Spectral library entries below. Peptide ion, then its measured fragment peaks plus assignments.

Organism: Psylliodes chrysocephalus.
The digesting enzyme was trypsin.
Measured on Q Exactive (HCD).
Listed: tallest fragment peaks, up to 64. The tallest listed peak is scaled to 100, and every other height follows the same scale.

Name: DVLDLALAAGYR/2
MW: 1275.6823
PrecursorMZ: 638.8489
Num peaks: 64
101.071 6
110.072 14
120.081 16
127.087 5
129.102 14
130.086 4
133.061 5
136.076 11 imm. Y
143.118 7
147.113 6
157.134 4 int LA-CO
159.092 8
169.097 4
171.113 4
175.119 14 y1
183.112 4
183.149 8
185.128 7 int LA
185.165 7 int VL-CO
187.108 100 a2
187.144 4
199.180 6
200.140 3
201.124 9 int LD-CO
202.081 4
211.144 4
212.103 7
213.160 4 int VL
214.119 4
215.102 84 b2
215.140 5
223.155 4
228.134 5
229.118 16 int LD
235.107 4
242.150 5
244.165 5
251.149 5
263.101 4
283.166 6
300.155 10 int DLA
325.187 3
328.186 17 b3
338.181 6 y2
342.203 11 int LDL
344.145 5
395.201 20 y3
399.223 3
413.239 7 int LDLA
443.213 30 b4
457.230 7
466.240 29 y4
514.249 6
537.278 55 y5
556.299 6 b5
627.336 8 b6
650.362 64 y6
721.399 75 y7
730.453 5
747.366 4
834.484 37 y8
875.425 5
949.509 58 y9
1062.595 30 y10
Assignment confidence: 99%

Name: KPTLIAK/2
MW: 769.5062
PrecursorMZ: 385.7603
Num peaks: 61
54.219 1
58.072 1
60.996 1
62.886 1
63.942 1
70.066 6 imm. P
72.081 8
75.686 1
84.081 100 imm. K-NH3
84.087 2
85.901 6
86.097 20 imm. L/I
89.513 1
97.883 1
101.108 6 a1
110.072 3
119.049 2
129.091 2
129.102 54 y1-H2O
130.086 13 y1-NH3
136.065 2
136.076 43
145.686 2
146.775 2
147.044 2
147.113 26 y1
149.006 2
175.119 7
181.096 2
185.130 1
199.180 2
200.138 2 y2-H2O
216.135 2
218.149 9 y2
221.990 3
226.155 2 b2
234.145 11
244.167 2
249.159 5
285.131 2
294.180 3 int PTL-H2O
305.105 2
311.687 2
312.191 8 int PTL
321.712 10 y6(2+)
331.233 2 y3
333.215 2
336.664 2
367.247 1
368.235 2
376.751 2 p-H2O(2+)
377.247 27 p-NH3(2+)
397.282 3
404.249 5
425.275 6 int PTLI
439.233 7
500.290 2
545.363 6 y5
553.367 2 b5
624.398 3 b6
642.419 24 y6
Assignment confidence: 85%
Alternative assignments: KPTIIAK (10%)

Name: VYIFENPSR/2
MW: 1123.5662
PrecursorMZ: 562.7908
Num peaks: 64
84.081 11
86.097 95 imm. L/I
88.040 10
110.072 12
120.081 22 imm. F
129.103 19
130.087 11
133.043 13
136.076 69 imm. Y
141.066 9
143.118 12
147.113 20
158.092 43 y1-NH3
159.091 9
171.113 8
175.119 35 y1
183.149 7
185.165 12
186.087 31
201.123 14
229.119 10
233.165 10 int IF-CO
235.118 7
235.144 100 a2
249.160 18 int YI-CO
251.099 8
260.196 9
261.159 7 int IF
263.139 72 b2
277.154 7 int YI
285.154 18
329.127 17
344.145 13
359.203 13 y3
376.227 8 b3
437.215 15
450.750 9
473.247 20 y4
482.749 18
505.796 11
515.278 11
521.762 10
522.252 10
530.767 11
536.283 15
540.788 20
541.299 10
553.765 9
558.832 10
564.811 7
594.349 8
602.288 27 y5
627.359 9
644.873 16
649.366 16
701.416 19
732.411 8
749.357 65 y6
750.948 9
796.401 7
803.442 10
862.442 62 y7
867.437 10
1025.502 7 y8
Assignment confidence: 99%

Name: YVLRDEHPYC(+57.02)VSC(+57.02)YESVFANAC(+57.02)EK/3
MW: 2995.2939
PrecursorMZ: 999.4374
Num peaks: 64
261.123 3 int PY
276.155 6 y2
421.154 12 int PYC(+57.02)
429.215 3
436.187 15 y3
443.231 3
457.233 14 b7(2+)
505.755 5 b8(2+)
507.222 13 y4
520.222 3 int PYC(+57.02)V
573.291 25
587.291 22 b9(2+)
621.264 20 y5
621.801 15
622.288 7
647.354 15 b5
653.308 13
667.304 36 b10(2+)
671.332 12
692.303 23 y6
702.839 11
716.837 22 b11(2+)
751.350 16 b12-H2O(2+)
760.360 13 b12(2+)
776.396 11 b6
785.853 8
794.866 6
826.378 9
826.867 7
831.362 10 b13-H2O(2+)
839.371 48 y7
876.392 5
885.451 7
886.956 5
907.899 6
913.453 100 b7
921.901 13 b14(2+)
938.440 12 y8
939.431 6
972.432 3
986.423 32 b15(2+)
993.438 10 p-H2O(3+)
1020.930 12 b16-H2O(2+)
1025.472 30 y9
1029.939 15 b16(2+)
1042.433 19 y17(2+)
1043.422 7
1065.474 3
1065.975 6
1070.460 15 b17-H2O(2+)
1079.463 14 b17(2+)
1153.026 10
1153.513 9
1154.512 25 y10
1173.559 9 b9
1188.513 7 b19(2+)
1245.525 5
1281.559 7
1317.583 19 y11
1477.589 9 y12
1564.642 32 y13
1663.707 11 y14
1664.689 6
1823.718 8 y15
Assignment confidence: 99%

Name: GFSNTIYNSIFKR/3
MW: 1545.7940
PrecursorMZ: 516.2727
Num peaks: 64
110.072 8
120.081 100 imm. F
129.102 10
136.076 21 imm. Y
147.113 9
159.092 5
169.133 6
171.113 5
173.128 19 int SI-CO
175.119 20 y1
177.102 96 a2
185.165 7
187.144 14 int TI-CO
197.129 5 int TI-H2O
199.181 11
200.139 4
201.123 53 int SI
202.082 16 int SN
203.139 11
205.097 22 b2
215.139 7 int TI
216.098 5 int NT
227.176 18
233.165 20 int IF-CO
242.150 6
244.165 4
261.160 7 int IF
269.185 9
271.139 10
272.158 5
285.119 13 int SNT-H2O
288.203 4
296.199 5
303.130 15 int SNT
303.212 4 y2
314.207 67
316.223 7
370.207 5
371.192 5
373.187 6
398.204 6
418.207 5
427.291 8
450.282 15 y3
460.754 6
464.256 18 y7(2+)
520.798 9 y8(2+)
563.374 5
571.323 8 y9(2+)
619.833 5 y10-NH3(2+)
628.347 5 y10(2+)
644.376 9
650.401 11 y5
663.352 8 y11-NH3(2+)
663.841 5
671.860 13 y11(2+)
719.413 8
764.443 18 y6
773.417 21
791.439 4
910.474 5 y7-NH3
920.498 7
927.506 42 y7
1040.585 7 y8
Assignment confidence: 99%